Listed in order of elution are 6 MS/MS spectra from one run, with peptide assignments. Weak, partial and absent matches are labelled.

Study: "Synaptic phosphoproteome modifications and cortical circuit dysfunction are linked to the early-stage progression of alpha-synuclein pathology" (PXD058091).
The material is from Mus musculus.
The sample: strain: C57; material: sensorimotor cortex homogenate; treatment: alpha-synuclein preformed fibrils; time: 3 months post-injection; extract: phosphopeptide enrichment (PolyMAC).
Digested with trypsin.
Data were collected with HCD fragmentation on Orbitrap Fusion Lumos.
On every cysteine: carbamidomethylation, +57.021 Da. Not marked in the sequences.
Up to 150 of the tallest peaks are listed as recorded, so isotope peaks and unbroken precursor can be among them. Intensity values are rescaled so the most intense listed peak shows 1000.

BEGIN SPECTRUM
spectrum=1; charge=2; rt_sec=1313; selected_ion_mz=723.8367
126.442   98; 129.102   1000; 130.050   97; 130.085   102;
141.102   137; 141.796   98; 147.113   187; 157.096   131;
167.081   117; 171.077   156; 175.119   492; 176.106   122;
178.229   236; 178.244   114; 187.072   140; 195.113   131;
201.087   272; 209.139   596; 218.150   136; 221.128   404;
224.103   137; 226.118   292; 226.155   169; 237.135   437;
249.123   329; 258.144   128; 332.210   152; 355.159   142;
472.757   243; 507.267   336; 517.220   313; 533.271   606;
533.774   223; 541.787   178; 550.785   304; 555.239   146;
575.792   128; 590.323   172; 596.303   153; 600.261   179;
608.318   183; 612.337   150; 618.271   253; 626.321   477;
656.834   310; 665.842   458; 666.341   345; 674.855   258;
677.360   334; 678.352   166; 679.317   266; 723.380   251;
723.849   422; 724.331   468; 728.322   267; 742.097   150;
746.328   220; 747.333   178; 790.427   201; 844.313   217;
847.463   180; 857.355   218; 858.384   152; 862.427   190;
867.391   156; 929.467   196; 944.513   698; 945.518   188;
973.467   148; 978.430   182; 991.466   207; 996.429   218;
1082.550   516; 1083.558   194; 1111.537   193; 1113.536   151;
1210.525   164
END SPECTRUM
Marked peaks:
mz,ion
175.119,y(1) +R
590.323,y(5)
677.360,y(6) +S
847.463,y(8) +GL
944.513,y(9) +P
472.757,y(9)(2+)
249.123,b(2) +FT
507.267,y(10)-H3PO4(2+)
550.785,y(11)-H3PO4(2+)
221.128,a(2)
674.855,precursor-H3PO4(2+)
258.144,internal GLS
945.518,y(9)+i
Peptide candidates:
#1 FTSS(+79.97)PGLSTEGKR (0.95)

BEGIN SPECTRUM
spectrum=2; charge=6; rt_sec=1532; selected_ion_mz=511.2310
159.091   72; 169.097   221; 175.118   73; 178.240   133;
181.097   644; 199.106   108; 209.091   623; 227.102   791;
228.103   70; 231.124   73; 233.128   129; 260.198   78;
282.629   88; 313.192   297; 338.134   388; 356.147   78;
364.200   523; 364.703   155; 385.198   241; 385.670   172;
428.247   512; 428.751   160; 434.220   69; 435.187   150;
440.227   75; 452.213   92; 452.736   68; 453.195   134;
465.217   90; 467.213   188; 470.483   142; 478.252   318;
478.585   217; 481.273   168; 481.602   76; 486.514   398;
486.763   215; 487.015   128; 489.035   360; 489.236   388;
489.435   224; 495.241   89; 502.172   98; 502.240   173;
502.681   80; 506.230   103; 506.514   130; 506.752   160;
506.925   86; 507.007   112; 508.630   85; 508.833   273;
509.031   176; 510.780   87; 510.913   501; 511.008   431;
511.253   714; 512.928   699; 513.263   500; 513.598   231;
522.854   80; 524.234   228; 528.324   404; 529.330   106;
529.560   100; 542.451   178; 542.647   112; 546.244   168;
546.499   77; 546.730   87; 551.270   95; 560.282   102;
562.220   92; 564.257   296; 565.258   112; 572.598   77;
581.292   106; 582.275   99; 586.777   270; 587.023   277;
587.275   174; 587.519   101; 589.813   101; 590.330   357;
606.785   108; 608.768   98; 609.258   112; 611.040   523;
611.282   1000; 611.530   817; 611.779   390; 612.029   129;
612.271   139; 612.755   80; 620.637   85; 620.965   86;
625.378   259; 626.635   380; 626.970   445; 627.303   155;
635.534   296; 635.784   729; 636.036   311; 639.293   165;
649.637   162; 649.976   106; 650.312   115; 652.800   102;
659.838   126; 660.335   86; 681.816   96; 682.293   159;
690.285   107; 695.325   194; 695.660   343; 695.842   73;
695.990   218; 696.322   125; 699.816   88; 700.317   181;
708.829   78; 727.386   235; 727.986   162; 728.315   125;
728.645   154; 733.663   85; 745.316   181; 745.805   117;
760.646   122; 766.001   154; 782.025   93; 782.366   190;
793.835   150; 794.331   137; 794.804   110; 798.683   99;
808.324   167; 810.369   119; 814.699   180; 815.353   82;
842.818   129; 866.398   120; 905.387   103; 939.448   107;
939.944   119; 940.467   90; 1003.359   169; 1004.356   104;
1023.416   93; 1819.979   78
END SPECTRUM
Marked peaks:
mz,ion
260.198,y(2) +IK
590.330,y(5) +GCI
727.386,y(6) +H
364.200,y(6)(2+)
428.247,y(7)(2+) +K
589.813,y(10)(2+) +HAD
512.928,y(13)(3+) +SRD
551.270,y(14)(3+) +D
939.448,y(16)(2+) +PE
626.635,y(16)(3+)
682.293,y(17)(3+) +S(+79.97)
727.986,y(18)(3+) +H
814.699,y(20)(3+) +PY
227.102,b(2) +EP
356.147,b(3) +E
453.195,b(4) +P
524.234,b(5) +A
581.292,y(10)-NH3(2+)
209.091,b(2)-H2O
338.134,b(3)-H2O
435.187,b(4)-H2O
506.230,b(5)-H2O
199.106,a(2)
228.103,b(2)+i
364.703,y(6)(2+)+i
428.751,y(7)(2+)+i
513.263,y(13)(3+)+i
513.598,y(13)(3+)+2i
626.970,y(16)(3+)+i
627.303,y(16)(3+)+2i
728.315,y(18)(3+)+i
728.645,y(18)(3+)+2i
939.944,y(16)(2+)+i
Peptide candidates:
#1 EPEPAPPYHS(+79.97)PEDSRDHADKHGCIIK (0.85)
#2 EPEPAPPYHSPEDS(+79.97)RDHADKHGCIIK (0.05)
#3 EPEPAPPY(+79.97)HSPEDSRDHADKHGCIIK (0.05)
The peaks do not settle the modification site.

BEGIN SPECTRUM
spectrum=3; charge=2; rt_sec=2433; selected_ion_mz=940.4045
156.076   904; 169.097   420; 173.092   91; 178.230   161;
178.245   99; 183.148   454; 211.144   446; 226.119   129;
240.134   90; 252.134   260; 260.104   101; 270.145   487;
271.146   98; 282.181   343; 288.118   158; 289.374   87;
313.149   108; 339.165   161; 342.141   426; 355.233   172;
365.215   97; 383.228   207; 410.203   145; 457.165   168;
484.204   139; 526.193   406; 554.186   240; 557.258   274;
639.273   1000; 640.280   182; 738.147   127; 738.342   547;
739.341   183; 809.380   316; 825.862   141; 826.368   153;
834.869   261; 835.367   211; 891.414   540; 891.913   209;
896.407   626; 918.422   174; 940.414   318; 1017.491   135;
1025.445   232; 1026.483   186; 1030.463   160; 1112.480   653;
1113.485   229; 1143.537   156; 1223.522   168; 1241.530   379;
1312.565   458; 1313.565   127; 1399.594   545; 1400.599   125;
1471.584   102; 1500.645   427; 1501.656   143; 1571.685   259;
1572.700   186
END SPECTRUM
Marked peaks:
mz,ion
156.076,y(1) +H
342.141,y(3) +GE
457.165,y(4) +D
211.144,b(2) +LP
282.181,b(3) +A
383.228,b(4) +T
526.193,y(5)-H3PO4
639.273,y(6)-H3PO4
738.342,y(7)-H3PO4
809.380,y(8)-H3PO4
896.407,y(9)-H3PO4
1025.445,y(10)-H3PO4
1112.480,y(11)-H3PO4
1241.530,y(12)-H3PO4
1312.565,y(13)-H3PO4
1399.594,y(14)-H3PO4
1500.645,y(15)-H3PO4
1571.685,y(16)-H3PO4
834.869,y(17)-H3PO4(2+)
365.215,b(4)-H2O
183.148,a(2)
355.233,a(4)
891.414,precursor-H3PO4(2+)
169.097,internal PA
173.092,internal AT
252.134,internal PAT-H2O
270.145,internal PAT
288.118,internal SAE
557.258,internal PATSAE
271.146,internal PAT+i
640.280,y(6)-H3PO4+i
739.341,y(7)-H3PO4+i
835.367,y(17)-H3PO4(2+)+i
891.913,precursor-H3PO4(2+)+i
1113.485,y(11)-H3PO4+i
1313.565,y(13)-H3PO4+i
1400.599,y(14)-H3PO4+i
1501.656,y(15)-H3PO4+i
1572.700,y(16)-H3PO4+i
Peptide candidates:
#1 LPATSAESESAVIS(+79.97)DGEH (0.99)

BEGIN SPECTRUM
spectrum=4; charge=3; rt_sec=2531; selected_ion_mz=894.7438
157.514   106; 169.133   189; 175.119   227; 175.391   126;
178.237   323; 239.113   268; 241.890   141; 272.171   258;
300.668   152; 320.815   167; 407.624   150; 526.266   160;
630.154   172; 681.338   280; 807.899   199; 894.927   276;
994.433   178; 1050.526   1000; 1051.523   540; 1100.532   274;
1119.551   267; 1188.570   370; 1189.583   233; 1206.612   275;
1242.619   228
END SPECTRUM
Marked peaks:
mz,ion
175.119,y(1) +R
272.171,y(2) +P
1050.526,y(10)
1100.532,y(21)(2+)
239.113,b(2) +HT
681.338,y(6)-NH3
1119.551,y(11)-H3PO4
1051.523,y(10)+i
Peptide candidates:
#1 HTEDTISVASSLHSS(+79.97)PPASPQNSPR (0.65)
#2 HTEDTISVASSLHSSPPASPQNS(+79.97)PR (0.05)
#3 HTEDTIS(+79.97)VASSLHSSPPASPQNSPR (0.05)
The peaks do not settle the modification site.

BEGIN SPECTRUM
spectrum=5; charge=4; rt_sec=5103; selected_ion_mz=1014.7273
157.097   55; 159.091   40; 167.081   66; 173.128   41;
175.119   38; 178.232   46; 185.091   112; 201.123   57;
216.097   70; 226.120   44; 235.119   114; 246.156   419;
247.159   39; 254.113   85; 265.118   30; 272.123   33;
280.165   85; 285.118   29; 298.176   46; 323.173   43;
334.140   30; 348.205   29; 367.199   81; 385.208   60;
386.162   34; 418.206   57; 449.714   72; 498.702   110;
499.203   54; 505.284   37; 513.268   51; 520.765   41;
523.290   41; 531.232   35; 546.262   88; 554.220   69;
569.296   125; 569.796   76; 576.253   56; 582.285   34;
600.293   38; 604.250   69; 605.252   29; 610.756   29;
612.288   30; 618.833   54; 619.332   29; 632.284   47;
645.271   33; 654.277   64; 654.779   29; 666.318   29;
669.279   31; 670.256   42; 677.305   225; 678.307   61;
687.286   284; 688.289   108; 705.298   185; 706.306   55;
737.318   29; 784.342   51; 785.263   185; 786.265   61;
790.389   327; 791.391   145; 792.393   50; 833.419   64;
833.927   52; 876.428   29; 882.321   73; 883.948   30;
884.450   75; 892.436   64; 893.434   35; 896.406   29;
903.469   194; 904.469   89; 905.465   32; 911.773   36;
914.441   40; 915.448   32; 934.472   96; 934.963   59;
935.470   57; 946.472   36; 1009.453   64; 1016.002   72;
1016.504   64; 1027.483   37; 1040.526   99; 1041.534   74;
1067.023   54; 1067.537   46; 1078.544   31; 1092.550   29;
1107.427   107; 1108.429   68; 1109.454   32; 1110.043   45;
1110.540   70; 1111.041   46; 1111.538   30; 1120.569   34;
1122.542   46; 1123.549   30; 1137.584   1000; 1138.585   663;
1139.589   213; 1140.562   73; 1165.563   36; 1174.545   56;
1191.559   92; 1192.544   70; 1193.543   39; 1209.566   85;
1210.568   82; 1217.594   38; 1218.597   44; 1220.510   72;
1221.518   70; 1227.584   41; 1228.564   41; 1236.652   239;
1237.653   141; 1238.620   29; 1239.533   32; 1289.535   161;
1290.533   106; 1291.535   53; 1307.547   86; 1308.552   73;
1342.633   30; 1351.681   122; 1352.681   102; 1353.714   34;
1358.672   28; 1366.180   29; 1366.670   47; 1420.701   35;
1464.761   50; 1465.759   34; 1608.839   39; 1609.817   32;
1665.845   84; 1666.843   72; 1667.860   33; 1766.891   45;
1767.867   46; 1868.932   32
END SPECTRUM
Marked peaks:
mz,ion
175.119,y(1) +R
246.156,y(2) +A
418.206,y(4) +GD
546.262,y(5) +Q
677.305,y(6) +M
790.389,y(7) +I
903.469,y(8) +I
1040.526,y(9) +H
520.765,y(9)(2+)
1137.584,y(10) +P
569.296,y(10)(2+)
1236.652,y(11) +V
618.833,y(11)(2+)
1351.681,y(12) +D
1464.761,y(13) +L
1608.839,y(15) +GS
1665.845,y(16) +G
833.419,y(16)(2+)
1766.891,y(17) +T
883.948,y(17)(2+)
934.472,y(18)(2+) +T
1110.043,y(21)(2+) +STY
1217.594,y(23)(2+) +SQ
1366.180,y(26)(2+) +PSL
265.118,y(5)-NH3(2+)
1120.569,y(10)-NH3
1165.563,y(22)-NH3(2+)
604.250,b(6)-H3PO4
705.298,b(7)-H3PO4
785.263,b(7)-H2O
882.321,b(8)-H2O
1107.427,b(10)-H2O
554.220,b(10)-H2O(2+)
1140.562,b(11)-H3PO4
1220.510,b(11)-H2O
610.756,b(11)-H2O(2+)
1227.584,b(12)-H3PO4
1307.547,b(12)-H2O
654.277,b(12)-H2O(2+)
157.097,internal SP-CO
167.081,internal SP-H2O
173.128,internal LS-CO
185.091,internal SP
201.123,internal LS
216.097,internal SQ
226.120,internal PQ
235.119,internal PH
254.113,internal SPS-H2O
272.123,internal SPS
280.165,internal LSP-H2O
298.176,internal LSP
323.173,internal PPQ
348.205,internal PHI
385.208,internal LSPS
513.268,internal PSLSQ
523.290,internal PPQLS
247.159,y(2)+i
569.796,y(10)(2+)+i
605.252,b(6)-H3PO4+i
619.332,y(11)(2+)+i
654.779,b(12)-H2O(2+)+i
678.307,y(6)+i
706.306,b(7)-H3PO4+i
786.265,b(7)-H2O+i
791.391,y(7)+i
792.393,y(7)+2i
833.927,y(16)(2+)+i
904.469,y(8)+i
905.465,y(8)+2i
1041.534,y(9)+i
1108.429,b(10)-H2O+i
1110.540,y(21)(2+)+i
1111.041,y(21)(2+)+2i
1111.538,y(21)(2+)+3i
1138.585,y(10)+i
1139.589,y(10)+2i
1221.518,b(11)-H2O+i
1237.653,y(11)+i
1308.552,b(12)-H2O+i
1352.681,y(12)+i
1366.670,y(26)(2+)+i
1465.759,y(13)+i
1666.843,y(16)+i
1667.860,y(16)+2i
Peptide candidates:
#1 EPS(+79.97)GNHTPPQLSPSLSQSTYTTGGSLDVPHIIMQGDAR (0.70)
#2 EPSGNHT(+79.97)PPQLSPSLSQSTYTTGGSLDVPHIIMQGDAR (0.25)
The peaks do not settle the modification site.

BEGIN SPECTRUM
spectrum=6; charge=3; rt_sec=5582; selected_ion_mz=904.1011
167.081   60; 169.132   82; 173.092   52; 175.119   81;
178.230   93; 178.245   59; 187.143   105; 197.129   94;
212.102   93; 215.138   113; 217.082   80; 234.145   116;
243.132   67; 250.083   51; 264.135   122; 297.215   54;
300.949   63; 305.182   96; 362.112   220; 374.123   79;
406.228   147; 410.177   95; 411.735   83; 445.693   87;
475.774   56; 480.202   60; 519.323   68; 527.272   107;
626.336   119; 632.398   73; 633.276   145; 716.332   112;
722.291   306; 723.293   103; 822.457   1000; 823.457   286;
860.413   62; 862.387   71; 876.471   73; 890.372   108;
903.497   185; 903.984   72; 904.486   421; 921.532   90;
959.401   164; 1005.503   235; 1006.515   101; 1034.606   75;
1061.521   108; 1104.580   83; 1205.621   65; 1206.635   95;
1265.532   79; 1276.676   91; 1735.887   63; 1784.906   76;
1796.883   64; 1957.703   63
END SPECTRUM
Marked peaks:
mz,ion
175.119,y(1) +R
527.272,y(5)
264.135,y(5)(2+)
626.336,y(6) +V
822.457,y(8) +PV
411.735,y(8)(2+)
921.532,y(9) +V
1034.606,y(10) +L
215.138,b(2) +TL
197.129,b(2)-H2O
1265.532,b(11)-H3PO4
633.276,b(11)-H3PO4(2+)
187.143,a(2)
823.457,y(8)+i
Peptide candidates:
#1 TLS(+79.97)LDTRDS(+79.97)VDLAELVPVVGAHSR (0.30)
#2 TLS(+79.97)LDT(+79.97)RDSVDLAELVPVVGAHSR (0.20)
#3 TLSLDT(+79.97)RDS(+79.97)VDLAELVPVVGAHSR (0.15)
#4 T(+79.97)LS(+79.97)LDTRDSVDLAELVPVVGAHSR (0.10)
The peaks do not settle the modification site.